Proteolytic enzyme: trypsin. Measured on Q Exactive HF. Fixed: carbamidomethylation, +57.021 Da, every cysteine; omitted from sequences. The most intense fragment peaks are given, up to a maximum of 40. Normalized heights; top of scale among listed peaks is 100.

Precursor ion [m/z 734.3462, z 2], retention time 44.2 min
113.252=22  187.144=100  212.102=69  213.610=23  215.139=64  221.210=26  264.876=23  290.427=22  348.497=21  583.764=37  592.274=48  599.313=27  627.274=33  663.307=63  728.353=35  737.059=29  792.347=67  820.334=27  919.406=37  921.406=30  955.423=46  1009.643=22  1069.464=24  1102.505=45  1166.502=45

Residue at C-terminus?
Lysine (K).

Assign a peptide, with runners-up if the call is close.
TLSPNYEAGSM(ox)GPK, probability 0.99

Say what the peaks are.
a2: 187.144
int(PN): 212.102
b2: 215.139
y11^2+: 583.764
y6: 592.274
y7-CH4SO: 599.313
y12^2+: 627.274
y7: 663.307
y8-CH4SO: 728.353
y8: 792.347
y9: 955.423
y10: 1069.464
y11-CH4SO: 1102.505
y11: 1166.502

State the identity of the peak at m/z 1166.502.
The ion at m/z 1166.502 is y11, corresponding to the last 11 residues (PNYEAGSMGPK), charge 1+.

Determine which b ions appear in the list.
b2.